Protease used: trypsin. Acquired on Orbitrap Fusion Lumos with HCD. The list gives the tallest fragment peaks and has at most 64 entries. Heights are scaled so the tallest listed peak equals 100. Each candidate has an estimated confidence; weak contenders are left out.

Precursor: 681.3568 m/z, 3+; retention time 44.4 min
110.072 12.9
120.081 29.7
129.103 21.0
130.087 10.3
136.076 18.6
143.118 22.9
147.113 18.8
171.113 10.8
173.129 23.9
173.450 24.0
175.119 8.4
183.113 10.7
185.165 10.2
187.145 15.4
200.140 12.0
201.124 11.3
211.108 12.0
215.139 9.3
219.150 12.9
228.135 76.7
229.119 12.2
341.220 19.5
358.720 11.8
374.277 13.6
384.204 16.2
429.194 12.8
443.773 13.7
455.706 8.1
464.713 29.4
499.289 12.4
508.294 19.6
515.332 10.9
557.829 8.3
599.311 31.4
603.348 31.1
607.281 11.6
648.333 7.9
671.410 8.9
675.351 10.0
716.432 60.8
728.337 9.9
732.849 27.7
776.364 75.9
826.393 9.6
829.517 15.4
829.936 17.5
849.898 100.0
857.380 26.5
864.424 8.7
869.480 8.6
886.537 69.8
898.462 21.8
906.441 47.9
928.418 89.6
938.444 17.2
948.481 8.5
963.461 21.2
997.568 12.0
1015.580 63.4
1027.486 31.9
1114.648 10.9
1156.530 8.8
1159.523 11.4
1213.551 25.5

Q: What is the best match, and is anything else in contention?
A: VFHSQEEAVEGILNDKVK (99%)

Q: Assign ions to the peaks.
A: 110.072 [imm H]; 120.081 [imm F]; 129.103 [y1-18]; 130.087 [y1-17]; 143.118 [internal-AV-28]; 147.113 [y1]; 171.113 [internal-AV]; 200.140 [internal-LN-28]; 201.124 [internal-VE-28]; 211.108 [internal-VE-18]; 219.150 [a2]; 228.135 [internal-LN]; 229.119 [internal-VE]; 341.220 [internal-ILN]; 358.720 [y6^2]; 374.277 [y3]; 384.204 [b3]; 429.194 [b7^2]; 443.773 [y8^2]; 455.706 [b8-18^2]; 464.713 [b8^2]; 499.289 [y9-18^2]; 508.294 [y9^2]; 557.829 [y10^2]; 599.311 [y16^3]; 603.348 [y5]; 607.281 [b11^2]; 648.333 [y17^3]; 675.351 [p-18^3]; 716.432 [y6]; 728.337 [b6]; 826.393 [b15-17^2]; 829.517 [y7]; 829.936 [y15^2]; 857.380 [b7]; 886.537 [y8]; 898.462 [y16^2]; 928.418 [b8]; 948.481 [b17^2]; 997.568 [y9-18]; 1015.580 [y9]; 1027.486 [b9]; 1114.648 [y10]; 1156.530 [b10]; 1213.551 [b11]